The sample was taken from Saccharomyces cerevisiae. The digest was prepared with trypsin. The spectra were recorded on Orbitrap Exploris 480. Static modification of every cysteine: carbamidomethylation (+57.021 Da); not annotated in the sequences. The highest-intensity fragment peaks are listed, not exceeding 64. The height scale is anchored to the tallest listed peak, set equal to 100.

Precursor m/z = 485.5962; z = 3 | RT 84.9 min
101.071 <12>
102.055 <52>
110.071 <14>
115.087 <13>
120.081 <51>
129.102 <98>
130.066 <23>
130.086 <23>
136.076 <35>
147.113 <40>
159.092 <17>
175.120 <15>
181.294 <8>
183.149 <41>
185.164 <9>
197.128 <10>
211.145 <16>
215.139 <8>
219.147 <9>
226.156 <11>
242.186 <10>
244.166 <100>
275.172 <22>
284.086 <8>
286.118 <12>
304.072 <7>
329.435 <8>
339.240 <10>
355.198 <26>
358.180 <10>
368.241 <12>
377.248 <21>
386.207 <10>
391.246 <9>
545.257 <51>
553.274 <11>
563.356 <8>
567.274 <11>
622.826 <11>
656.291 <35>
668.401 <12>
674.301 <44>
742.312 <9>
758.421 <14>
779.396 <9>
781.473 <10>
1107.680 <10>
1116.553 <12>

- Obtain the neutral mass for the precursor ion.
  Result 1453.767 Da; calc: (m/z − 1.00728) × 3.

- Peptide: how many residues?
  It has 13 residues.

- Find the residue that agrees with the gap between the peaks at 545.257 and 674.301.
  The match is glutamate (E): gap 129.044, residue mass 129.043.

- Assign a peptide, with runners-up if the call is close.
  PIKLSELEGDEPK
Assignment confidence: high

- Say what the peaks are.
  244.166 is y2, 129.102 is y1-H2O, 102.055 is immonium E, 545.257 is y5, 674.301 is y6, 183.149 is a2, 147.113 is y1, 656.291 is y6-H2O, 355.198 is y3-H2O, 130.086 is y1-NH3, 211.145 is b2, 1116.553 is y10, 668.401 is b6, 226.156 is y2-H2O, 622.826 is y11++, 781.473 is b7, 242.186 is internal IK, 339.240 is b3, 391.246 is b7++

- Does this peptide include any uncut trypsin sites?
  n = 1; after K3.